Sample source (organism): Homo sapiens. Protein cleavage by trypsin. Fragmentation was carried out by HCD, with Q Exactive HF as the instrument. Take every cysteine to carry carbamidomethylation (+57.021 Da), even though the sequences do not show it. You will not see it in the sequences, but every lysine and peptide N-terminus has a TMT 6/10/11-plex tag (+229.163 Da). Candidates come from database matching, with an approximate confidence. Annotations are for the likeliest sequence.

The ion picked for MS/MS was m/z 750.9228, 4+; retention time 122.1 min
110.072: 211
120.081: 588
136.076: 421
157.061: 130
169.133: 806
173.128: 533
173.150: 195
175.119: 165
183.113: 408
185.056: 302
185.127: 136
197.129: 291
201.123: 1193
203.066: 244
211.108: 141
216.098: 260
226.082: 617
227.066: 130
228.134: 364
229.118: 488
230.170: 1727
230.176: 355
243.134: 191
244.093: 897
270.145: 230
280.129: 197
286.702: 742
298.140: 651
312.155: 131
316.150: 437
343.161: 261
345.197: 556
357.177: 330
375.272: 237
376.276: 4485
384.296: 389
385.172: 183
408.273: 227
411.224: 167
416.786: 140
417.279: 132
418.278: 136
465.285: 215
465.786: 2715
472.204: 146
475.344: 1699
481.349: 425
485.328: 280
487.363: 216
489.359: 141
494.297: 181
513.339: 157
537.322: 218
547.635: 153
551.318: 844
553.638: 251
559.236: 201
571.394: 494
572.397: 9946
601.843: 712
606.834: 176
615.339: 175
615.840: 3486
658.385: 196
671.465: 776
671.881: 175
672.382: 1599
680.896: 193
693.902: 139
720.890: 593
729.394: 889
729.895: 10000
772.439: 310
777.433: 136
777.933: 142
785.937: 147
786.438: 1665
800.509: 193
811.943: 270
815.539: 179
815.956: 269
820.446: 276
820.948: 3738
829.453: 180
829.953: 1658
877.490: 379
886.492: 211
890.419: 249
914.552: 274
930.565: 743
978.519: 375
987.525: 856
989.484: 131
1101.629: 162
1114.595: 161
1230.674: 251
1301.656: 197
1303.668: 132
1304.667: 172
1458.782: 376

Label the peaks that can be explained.
376.28,y1 +K
475.34,y2 +V
572.40,y3 +P
286.70,y3++
671.47,y4 +V
800.51,y5 +E
914.55,y6 +N
345.20,b1 +D
815.54,b3 +KL
408.27,b3++
930.57,b4 +D
465.79,b4++
494.30,b5++ +G
1101.63,b6 +N
551.32,b6++
1230.67,b7 +E
615.84,b7++
672.38,b8++ +L
1458.78,b9 +D
729.90,b9++
786.44,b10++ +L
829.95,b11++ +S
886.49,b12++ +L
987.53,b14++ +SD
606.83,b7-H2O++
720.89,b9-H2O++
777.43,b10-H2O++
820.95,b11-H2O++
877.49,b12-H2O++
978.52,b14-H2O++
169.13,internal VP-CO
173.13,internal LS-CO
183.11,internal LS-H2O
185.06,internal SD-H2O
197.13,internal VP
201.12,internal LS
203.07,internal SD
216.10,internal NE-CO
226.08,internal NE-H2O
228.13,internal LN
229.12,internal LD
243.13,internal EL
244.09,internal NE
298.14,internal DLS-H2O
316.15,internal DLS
343.16,internal DLN
357.18,internal NEL
472.20,internal NELD
230.17,intact tag
777.93,b10-H2O++ M+1

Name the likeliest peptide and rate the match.
1) DKLDGNELDLSLSDLNEVPVK: 99%